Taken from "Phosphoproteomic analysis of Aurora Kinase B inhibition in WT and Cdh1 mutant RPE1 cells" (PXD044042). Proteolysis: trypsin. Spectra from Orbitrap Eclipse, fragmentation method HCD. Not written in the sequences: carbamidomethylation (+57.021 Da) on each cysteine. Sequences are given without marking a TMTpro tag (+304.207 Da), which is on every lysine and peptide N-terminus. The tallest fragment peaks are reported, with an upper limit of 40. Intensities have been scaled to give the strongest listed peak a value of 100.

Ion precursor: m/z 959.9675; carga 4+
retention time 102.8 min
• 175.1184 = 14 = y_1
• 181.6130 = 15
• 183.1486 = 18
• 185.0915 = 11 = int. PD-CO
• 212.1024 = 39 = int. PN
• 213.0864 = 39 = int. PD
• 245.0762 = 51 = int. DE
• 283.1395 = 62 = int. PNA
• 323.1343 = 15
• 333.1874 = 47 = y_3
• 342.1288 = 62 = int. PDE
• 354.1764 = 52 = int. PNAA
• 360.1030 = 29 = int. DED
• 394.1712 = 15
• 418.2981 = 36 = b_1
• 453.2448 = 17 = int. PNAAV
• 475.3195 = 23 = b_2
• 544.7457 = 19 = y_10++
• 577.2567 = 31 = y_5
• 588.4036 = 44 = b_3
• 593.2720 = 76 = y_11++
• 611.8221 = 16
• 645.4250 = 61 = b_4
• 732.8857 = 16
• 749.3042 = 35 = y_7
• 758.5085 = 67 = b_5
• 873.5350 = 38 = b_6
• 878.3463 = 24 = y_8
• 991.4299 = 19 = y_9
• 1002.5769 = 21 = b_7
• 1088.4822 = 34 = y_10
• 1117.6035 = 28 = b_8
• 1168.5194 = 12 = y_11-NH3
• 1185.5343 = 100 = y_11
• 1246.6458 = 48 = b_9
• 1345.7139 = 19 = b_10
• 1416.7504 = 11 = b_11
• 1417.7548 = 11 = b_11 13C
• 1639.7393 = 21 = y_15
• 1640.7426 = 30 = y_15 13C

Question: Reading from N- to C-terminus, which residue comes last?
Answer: Residue: arginine (R).

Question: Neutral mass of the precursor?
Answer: 3835.841 Da, from (m/z − 1.00728) × 4.

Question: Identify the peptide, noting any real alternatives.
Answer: LGLGIDEDEVAAEEPNAAVPDEIPPLEGDEDASR (prob. 99%)

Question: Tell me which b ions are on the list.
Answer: b1, b2, b3, b4, b5, b6, b7, b8, b9, b10 and b11.

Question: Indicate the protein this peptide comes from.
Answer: Heat shock protein HSP 90-beta (HSP90AB1, P08238), residues 686 to 719.

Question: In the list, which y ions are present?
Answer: y1, y3, y5, y7, y8, y9, y10, y11 and y15.

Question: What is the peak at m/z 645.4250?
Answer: m/z 645.4250 represents b_4, namely the first 4 residues (LGLG), charge 1+.